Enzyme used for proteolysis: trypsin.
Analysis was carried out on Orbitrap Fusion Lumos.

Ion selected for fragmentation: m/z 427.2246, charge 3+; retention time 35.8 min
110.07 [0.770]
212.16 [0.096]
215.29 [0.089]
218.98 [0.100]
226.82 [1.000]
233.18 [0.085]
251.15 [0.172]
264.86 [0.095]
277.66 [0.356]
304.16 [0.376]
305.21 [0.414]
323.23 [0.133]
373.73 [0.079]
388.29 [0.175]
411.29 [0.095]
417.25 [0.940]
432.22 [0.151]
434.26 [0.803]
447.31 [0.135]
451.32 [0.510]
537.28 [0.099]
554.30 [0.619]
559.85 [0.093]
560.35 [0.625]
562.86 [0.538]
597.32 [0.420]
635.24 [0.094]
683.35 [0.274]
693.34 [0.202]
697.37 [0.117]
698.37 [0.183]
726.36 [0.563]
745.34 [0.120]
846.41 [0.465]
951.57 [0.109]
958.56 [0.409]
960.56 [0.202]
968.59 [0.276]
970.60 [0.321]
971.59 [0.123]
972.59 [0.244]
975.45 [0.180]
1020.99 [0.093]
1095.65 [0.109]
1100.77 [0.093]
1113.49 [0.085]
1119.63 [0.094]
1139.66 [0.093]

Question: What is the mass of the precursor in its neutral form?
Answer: 1278.652 Da, which is the difference m/z − 1.00728 multiplied by 3.

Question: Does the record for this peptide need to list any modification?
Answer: Reportable modification: yes; a TMTpro tag on the N-terminus and deamidation on Q6.

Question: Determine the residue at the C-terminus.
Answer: Arginine, symbol R.

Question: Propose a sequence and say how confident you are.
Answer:
* [+304.2071]-EYEHLQ[+0.9840]R: high, 99%

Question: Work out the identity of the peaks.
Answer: 110.07 [immonium H]; 251.15 [internal HL]; 277.66 [y4++]; 304.16 [y2]; 305.21 [whole tag]; 417.25 [y3]; 432.22 [b4++]; 434.26 [b1]; 537.28 [y4-NH3]; 554.30 [y4]; 597.32 [b2]; 683.35 [y5]; 698.37 [a3]; 726.36 [b3]; 846.41 [y6]